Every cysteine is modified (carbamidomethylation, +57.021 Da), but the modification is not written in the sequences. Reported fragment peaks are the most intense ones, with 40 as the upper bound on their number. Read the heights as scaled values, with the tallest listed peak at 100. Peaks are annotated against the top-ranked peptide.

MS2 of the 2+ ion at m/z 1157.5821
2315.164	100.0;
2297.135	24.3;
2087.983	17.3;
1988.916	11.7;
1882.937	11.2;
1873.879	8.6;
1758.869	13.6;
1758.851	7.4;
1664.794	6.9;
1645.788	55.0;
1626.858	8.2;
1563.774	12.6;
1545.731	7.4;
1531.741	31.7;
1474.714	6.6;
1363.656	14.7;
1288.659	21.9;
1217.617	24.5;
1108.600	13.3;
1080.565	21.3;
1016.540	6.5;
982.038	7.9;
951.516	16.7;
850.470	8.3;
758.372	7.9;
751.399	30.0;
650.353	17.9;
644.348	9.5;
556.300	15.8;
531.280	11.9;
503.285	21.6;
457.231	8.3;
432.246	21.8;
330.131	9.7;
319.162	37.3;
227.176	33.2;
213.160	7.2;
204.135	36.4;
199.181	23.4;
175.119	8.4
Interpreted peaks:
204.135: y2
319.162: y3
432.246: y4
503.285: y5
650.353: y6
751.399: y7
850.470: y8
951.516: y9
1080.565: y10
1217.617: y11
1288.659: y12
1474.714: y14
1531.741: y15
1645.788: y16
1758.869: y17
1873.879: y18
1988.916: y19
2087.983: y20
227.176: b2
556.300: b5
1363.656: b13
1563.774: b15
1882.937: b18
199.181: a2
213.160: LV internal
330.131: VDD internal
Potential peptides: {"LLVDDLNGGEAHETVTFALDGK": "99%"}
Bonds covered: 18 of 21; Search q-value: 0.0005; Protein match: Nucleoid-associated protein Lsr2 (lsr2, A0ABY3Z2Z2); Protein's organism: Streptomyces rimosus; Order not shown by the fragments: G9-E10, G21-K22

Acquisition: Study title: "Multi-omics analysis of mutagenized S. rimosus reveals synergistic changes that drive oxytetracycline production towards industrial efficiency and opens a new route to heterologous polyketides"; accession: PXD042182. The sample derives from Streptomyces rimosus subsp. rimosus. Sample conditions: material: cells. The proteins underwent trypsin digestion. Instrument = Q Exactive HF. Note that fragments of known charge are reported as if singly charged.